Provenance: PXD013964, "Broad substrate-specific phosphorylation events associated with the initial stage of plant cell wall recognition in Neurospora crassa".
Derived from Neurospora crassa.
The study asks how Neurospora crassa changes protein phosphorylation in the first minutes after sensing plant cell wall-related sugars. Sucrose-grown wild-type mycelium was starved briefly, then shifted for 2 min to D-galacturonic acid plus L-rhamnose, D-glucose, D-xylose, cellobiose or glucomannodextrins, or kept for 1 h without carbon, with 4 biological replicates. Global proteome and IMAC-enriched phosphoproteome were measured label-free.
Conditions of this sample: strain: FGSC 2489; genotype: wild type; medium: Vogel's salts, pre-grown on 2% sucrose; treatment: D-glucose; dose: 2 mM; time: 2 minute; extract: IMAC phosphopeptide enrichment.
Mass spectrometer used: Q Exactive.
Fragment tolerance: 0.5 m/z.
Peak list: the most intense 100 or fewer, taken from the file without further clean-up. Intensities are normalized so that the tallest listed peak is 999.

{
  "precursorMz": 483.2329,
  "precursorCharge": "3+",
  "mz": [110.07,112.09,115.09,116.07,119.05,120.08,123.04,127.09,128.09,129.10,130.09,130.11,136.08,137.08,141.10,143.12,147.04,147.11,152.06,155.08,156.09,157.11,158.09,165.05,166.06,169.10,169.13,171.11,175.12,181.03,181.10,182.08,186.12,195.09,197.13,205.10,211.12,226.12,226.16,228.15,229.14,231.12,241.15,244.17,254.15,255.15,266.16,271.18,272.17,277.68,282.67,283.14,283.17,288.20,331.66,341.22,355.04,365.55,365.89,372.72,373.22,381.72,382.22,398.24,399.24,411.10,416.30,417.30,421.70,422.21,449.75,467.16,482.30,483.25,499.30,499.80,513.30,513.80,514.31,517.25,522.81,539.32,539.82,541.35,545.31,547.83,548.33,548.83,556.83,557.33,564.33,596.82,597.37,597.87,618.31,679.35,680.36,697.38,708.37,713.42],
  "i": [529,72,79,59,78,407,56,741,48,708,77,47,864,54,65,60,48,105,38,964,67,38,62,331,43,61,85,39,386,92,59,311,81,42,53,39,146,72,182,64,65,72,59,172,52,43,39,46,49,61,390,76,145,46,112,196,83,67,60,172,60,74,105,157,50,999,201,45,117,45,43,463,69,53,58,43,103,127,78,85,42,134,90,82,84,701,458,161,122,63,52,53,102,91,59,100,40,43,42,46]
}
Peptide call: RPPPS(ph)ALC(cam)LNSR [tentative, 55%]; RPPPSALC(cam)LNS(ph)R [doubtful, 35%]
Observed mass: 1446.677 Da
Peak annotations for the first candidate: 129.10 -> a1, 175.12 -> y1, 226.16 -> a2, 244.17 -> y2-H2O, 254.15 -> b2, 517.25 -> b5-H3PO4, 597.87 -> y10^2+